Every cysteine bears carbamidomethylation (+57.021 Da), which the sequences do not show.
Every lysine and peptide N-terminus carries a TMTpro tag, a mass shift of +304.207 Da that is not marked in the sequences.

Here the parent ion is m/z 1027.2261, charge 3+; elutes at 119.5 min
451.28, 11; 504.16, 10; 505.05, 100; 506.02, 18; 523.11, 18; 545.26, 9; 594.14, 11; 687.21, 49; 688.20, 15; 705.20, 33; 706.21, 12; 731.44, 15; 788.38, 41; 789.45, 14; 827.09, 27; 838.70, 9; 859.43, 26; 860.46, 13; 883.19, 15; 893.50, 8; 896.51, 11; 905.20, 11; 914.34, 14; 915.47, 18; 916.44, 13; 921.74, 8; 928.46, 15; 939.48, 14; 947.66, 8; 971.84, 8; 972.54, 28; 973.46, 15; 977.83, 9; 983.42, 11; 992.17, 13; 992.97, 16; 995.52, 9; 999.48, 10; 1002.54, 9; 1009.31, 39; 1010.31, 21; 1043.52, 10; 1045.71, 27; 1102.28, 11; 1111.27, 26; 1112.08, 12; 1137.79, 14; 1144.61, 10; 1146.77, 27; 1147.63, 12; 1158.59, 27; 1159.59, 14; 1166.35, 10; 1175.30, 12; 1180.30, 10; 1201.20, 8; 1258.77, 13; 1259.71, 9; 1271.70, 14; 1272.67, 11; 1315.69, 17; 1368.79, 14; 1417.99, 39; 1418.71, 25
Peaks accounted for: 545.26 [y_5+]; 731.44 [y_7+ +SV]; 788.38 [y_8+ +G]; 859.43 [y_9+ +A]; 972.54 [y_10+ +I]; 1043.52 [y_11+ +A]; 1144.61 [y_12+ +T]; 1258.77 [y_14+ +GG]; 1315.69 [y_15+ +G]; 905.20 [y_20++]; 915.47 [b_6+]; 1002.54 [b_7+ +S]; 1158.59 [b_9+ +GV]; 1271.70 [b_10+ +L]; 883.19 [b_15++]; 1111.27 [b_21++]; 1146.77 [b_22++ +A]; 1175.30 [b_23++ +G]; 1417.99 [b_28++]; 1045.71 [b_20-H2O++]; 1102.28 [b_21-H2O++]; 1137.79 [b_22-H2O++]; 789.45 [y_8+ isotope]; 860.46 [y_9+ isotope]; 916.44 [b_6+ isotope]; 973.46 [y_10+ isotope]; 1159.59 [b_9+ isotope]; 1259.71 [y_14+ isotope]; 1272.67 [b_10+ isotope]
First choice: GVLLDISGVLYDSGAGGGTAIAGSVEAVAR
Confidence in the match: 99%
Mass error: +1.4 ppm
Bonds covered: 14 of 29
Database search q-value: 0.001
Protein: Phospholysine phosphohistidine inorganic pyrophosphate phosphatase (LHPP, Q9H008)
Protein positions: 13-42
Protein's organism: Homo sapiens
Precursor neutral mass: 3078.656 Da
Order taken from the database: G1-I6, G8-V9, Y11-A15, S24-V25, E26-V28, A29-R30

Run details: The biological source of the sample is Homo sapiens. Experimental condition: material: retina (macular punch inferior to fovea); mixed in multiplex: post-mortem interval 12 h and 18 h, 7 donors; fraction: high pH fraction 30% acetonitrile. Proteins were digested with trypsin. Instrument = Orbitrap Eclipse; fragmentation = CID. Expect fragment mass errors of up to 0.5 m/z.